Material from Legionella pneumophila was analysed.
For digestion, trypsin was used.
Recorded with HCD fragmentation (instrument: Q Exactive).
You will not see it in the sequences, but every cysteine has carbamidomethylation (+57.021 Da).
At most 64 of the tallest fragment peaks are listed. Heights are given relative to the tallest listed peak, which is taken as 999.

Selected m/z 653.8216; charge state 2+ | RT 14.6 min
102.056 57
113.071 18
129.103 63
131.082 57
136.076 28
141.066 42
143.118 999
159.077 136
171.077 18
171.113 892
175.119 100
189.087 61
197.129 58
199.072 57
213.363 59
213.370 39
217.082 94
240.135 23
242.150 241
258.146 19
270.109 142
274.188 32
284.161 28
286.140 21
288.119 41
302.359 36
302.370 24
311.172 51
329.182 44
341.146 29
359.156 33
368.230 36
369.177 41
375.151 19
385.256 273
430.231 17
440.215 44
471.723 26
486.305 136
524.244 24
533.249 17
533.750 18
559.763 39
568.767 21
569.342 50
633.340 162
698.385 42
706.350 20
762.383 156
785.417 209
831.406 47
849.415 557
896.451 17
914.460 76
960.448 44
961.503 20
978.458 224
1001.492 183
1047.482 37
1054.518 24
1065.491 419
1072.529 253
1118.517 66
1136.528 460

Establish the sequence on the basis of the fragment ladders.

Precursor: m/z 653.8216; charge: 2+; neutral mass: 1305.629 Da.

The y ladder begins at 19.018 (water plus a proton) and is read from the C-terminus:
y1 175.119: +156.101 = R
y3 385.256: +210.137 = a gap that may be L/I + P (this step gives no order)
y4 486.305: +101.049 = T
y5 633.340: +147.035 = M(+15.99)
y6 762.383: +129.043 = maybe E
y7 849.415: +87.032 = S
y8 978.458: +129.043 = E
y9 1065.491: +87.033 = S
y10 1136.528: +71.037 = A
MH+ - last y ion: 170.11 = a gap that may be A + V, or G + L/I (this step gives no order)

Series: b; read from: N-terminus; start: a proton (1.007):
b2 171.113: +170.106 = a gap that may be A + V, or G + L/I (this step gives no order)
b3 242.150: +71.037 = A
b4 329.182: +87.032 = S

Putting the steps together: <gap 170.106>ASES<gap 129.043>M(ox)T<gap 210.137>R. This is not a full sequence.

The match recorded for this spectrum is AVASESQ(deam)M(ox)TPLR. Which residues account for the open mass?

AV accounts for the 170.106 gap (calc. 170.106).
Q(deam) accounts for the 129.043 gap (calc. 129.043).
PL accounts for the 210.137 gap (calc. 210.137).
Peptide mass: 1305.623 Da (calculated).

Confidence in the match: almost certain
Peak annotations:
  102.056 imm. E
  131.082 int. AS-CO
  141.066 int. AS-H2O
  143.118 a2
  159.077 int. AS
  171.113 b2
  175.119 y1
  189.087 int. SE-CO
  199.072 int. SE-H2O
  217.082 int. SE
  240.135 int. VAS-H2O
  242.150 b3
  258.146 int. VAS
  270.109 int. ASE-H2O
  288.119 int. ASE
  311.172 b4-H2O
  329.182 b4
  368.230 y3-NH3
  375.151 int. ASES
  385.256 y3
  440.215 b5-H2O
  486.305 y4
  524.244 y9-H2O²⁺
  533.249 y9²⁺
  533.750 y9²⁺ 13C
  559.763 y10-H2O²⁺
  568.767 y10²⁺
  569.342 y5-CH4SO
  633.340 y5
  698.385 y6-CH4SO
  762.383 y6
  785.417 y7-CH4SO
  831.406 y7-H2O
  849.415 y7
  914.460 y8-CH4SO
  960.448 y8-H2O
  978.458 y8
  1001.492 y9-CH4SO
  1047.482 y9-H2O
  1065.491 y9
  1072.529 y10-CH4SO
  1118.517 y10-H2O
  1136.528 y10